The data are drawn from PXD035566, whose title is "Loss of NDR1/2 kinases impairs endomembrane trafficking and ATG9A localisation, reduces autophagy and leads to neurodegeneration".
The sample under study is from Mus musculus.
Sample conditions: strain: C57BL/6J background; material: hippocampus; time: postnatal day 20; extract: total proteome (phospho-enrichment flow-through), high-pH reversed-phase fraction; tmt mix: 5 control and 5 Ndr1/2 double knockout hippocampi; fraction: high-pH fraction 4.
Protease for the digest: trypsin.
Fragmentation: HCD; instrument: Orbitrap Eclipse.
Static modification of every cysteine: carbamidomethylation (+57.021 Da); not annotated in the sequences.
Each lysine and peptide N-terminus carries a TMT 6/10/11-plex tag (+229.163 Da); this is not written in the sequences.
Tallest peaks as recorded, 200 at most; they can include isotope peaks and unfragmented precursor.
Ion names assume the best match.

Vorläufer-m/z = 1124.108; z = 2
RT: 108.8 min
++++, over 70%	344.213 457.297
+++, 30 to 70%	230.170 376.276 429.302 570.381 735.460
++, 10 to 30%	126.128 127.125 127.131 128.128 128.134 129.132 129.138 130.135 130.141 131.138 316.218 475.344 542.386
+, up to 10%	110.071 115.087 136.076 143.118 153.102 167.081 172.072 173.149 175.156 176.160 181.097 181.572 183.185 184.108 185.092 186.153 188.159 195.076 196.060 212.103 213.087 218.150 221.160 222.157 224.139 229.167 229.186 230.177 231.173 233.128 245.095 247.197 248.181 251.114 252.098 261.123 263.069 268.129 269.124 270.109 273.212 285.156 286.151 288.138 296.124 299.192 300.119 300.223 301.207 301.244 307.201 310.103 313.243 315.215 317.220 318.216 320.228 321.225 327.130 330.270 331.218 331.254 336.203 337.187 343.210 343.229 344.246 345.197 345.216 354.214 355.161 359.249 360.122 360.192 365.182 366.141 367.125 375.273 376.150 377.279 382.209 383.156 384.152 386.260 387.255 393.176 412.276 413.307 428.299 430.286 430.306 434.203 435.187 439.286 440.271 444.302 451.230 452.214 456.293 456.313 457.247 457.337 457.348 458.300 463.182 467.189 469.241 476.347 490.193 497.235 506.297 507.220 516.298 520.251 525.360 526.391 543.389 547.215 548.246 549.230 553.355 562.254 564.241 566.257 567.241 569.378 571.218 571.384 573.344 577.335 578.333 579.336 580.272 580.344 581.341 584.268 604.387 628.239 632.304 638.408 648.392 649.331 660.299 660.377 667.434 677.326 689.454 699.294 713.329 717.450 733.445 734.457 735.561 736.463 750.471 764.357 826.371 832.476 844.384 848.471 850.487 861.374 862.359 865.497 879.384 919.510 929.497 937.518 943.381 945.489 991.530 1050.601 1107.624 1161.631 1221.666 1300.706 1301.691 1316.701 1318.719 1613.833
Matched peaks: 376.276 [y1 +K] | 475.344 [y2 +V] | 638.408 [y3 +Y] | 735.460 [y4 +P] | 850.487 [y5 +D] | 937.518 [y6 +S] | 1050.601 [y7 +L] | 1107.624 [y8 +G] | 1221.666 [y9 +N] | 1318.719 [y10 +P] | 344.213 [b1 +N] | 457.297 [b2 +L] | 570.381 [b3 +I] | 667.434 [b4 +P] | 929.497 [b6 +M[+15.9949]D] | 359.249 [y1-NH3] | 457.337 [y2-H2O] | 717.450 [y4-H2O] | 832.476 [y5-H2O] | 919.510 [y6-H2O] | 1300.706 [y10-H2O] | 1301.691 [y10-NH3] | 1613.833 [y13-CH4SO] | 439.286 [b2-H2O] | 440.271 [b2-NH3] | 553.355 [b3-NH3] | 750.471 [b5-CH4SO] | 865.497 [b6-CH4SO] | 316.218 [a1] | 429.302 [a2] | 542.386 [a3] | 172.072 [NG internal] | 184.108 [PN-CO internal] | 185.092 [DP-CO internal] | 212.103 [PN internal] | 213.087 [DP internal] | 233.128 [PY-CO internal] | 245.095 [PM[+15.9949] internal] | 261.123 [PY internal] | 263.069 [M[+15.9949]D internal] | 269.124 [PNG internal] | 285.156 [NGL internal] | 300.119 [SDP internal] | 327.130 [DPN internal] | 360.122 [PM[+15.9949]D internal] | 360.192 [PYV internal] | 376.150 [DPY internal] | 382.209 [PNGL internal] | 384.152 [DPNG internal] | 463.182 [SDPY internal] | 469.241 [PNGLS internal] | 571.218 [PM[+15.9949]DPN internal] | 584.268 [PNGLSD internal] | 628.239 [PM[+15.9949]DPNG internal] | 136.076 [Imm-Y] | 230.170 [tag ion] | 126.128 [reporter] | 127.125 [reporter] | 127.131 [reporter] | 128.128 [reporter] | 128.134 [reporter] | 129.132 [reporter] | 129.138 [reporter] | 130.135 [reporter] | 130.141 [reporter] | 131.138 [reporter] | 231.173 [tag ion M+1] | 317.220 [a1 M+1] | 345.216 [b1 M+1] | 377.279 [y1 M+1] | 430.306 [a2 M+1] | 458.300 [b2 M+1] | 476.347 [y2 M+1] | 543.389 [a3 M+1] | 571.384 [b3 M+1] | 736.463 [y4 M+1]
Sequence: NLIPM[+15.9949]DPNGLSDPYVK (0.99)
Modified residues: oxidation on M5; Elemental formula: C95[13C]8H165N21[15N]2O30S; Observed mass: 2246.201 Da; Order not shown by the fragments: M5-D6